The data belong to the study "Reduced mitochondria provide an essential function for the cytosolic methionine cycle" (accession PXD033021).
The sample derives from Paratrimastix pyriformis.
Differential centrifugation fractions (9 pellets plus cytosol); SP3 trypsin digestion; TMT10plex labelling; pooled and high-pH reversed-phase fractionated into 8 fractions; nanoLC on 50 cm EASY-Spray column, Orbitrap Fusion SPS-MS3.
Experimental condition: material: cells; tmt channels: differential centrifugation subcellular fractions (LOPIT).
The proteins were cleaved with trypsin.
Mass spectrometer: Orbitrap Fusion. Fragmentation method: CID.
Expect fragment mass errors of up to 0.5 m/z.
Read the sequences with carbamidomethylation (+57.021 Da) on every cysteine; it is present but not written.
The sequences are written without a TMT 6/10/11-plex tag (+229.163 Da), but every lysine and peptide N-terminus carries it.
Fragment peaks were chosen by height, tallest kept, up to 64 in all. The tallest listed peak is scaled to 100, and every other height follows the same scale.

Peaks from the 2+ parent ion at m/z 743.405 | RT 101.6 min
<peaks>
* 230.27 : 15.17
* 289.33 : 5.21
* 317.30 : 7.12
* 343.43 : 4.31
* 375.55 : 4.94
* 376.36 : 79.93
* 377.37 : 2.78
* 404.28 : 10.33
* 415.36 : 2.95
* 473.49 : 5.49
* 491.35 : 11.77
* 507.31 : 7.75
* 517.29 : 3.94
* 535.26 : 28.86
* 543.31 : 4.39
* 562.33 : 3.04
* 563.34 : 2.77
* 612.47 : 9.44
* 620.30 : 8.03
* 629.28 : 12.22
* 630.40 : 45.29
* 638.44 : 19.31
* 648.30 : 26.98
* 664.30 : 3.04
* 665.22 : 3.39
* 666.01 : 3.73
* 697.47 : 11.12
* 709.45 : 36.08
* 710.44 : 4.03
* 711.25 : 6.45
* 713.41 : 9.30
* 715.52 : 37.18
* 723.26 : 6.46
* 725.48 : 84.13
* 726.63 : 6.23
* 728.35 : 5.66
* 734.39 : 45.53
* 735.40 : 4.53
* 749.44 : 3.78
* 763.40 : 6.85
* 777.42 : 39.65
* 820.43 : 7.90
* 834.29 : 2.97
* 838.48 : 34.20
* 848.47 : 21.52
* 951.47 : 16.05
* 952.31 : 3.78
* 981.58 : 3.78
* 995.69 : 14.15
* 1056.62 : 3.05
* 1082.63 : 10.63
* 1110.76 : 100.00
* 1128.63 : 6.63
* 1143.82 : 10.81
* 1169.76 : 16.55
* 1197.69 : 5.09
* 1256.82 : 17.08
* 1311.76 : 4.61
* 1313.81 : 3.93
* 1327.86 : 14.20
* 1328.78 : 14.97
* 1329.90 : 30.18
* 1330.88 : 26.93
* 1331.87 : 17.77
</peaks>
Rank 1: SSMIEAFDK, firm, 99%
Mods: only the fixed ones
Chemical formula: C60[13C]8H110N12[15N]2O20S
Matched intensity: 59%
Backbone bonds with an ion: 8 of 8
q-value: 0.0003
Source protein: SET domain-containing protein (PAPYR_6478, A0ABQ8UF85)
Protein positions: 40-48
Measured neutral mass: 1484.795 Da
Interpreted peaks: 289.33 is a1 | 317.30 is b1 | 376.36 is y1 | 377.37 is y1 iso1 | 404.28 is b2 | 491.35 is y2 | 507.31 is a3 | 517.29 is b3-H2O | 535.26 is b3 | 620.30 is y3-H2O | 630.40 is b4-H2O | 638.44 is y3 | 648.30 is b4 | 709.45 is y4 | 710.44 is y4 iso1 | 734.39 is precursor-H2O^2 | 749.44 is a5 | 777.42 is b5 | 838.48 is y5 | 848.47 is b6 | 951.47 is y6 | 952.31 is y6 iso1 | 995.69 is b7 | 1082.63 is y7 | 1110.76 is b8 | 1169.76 is y8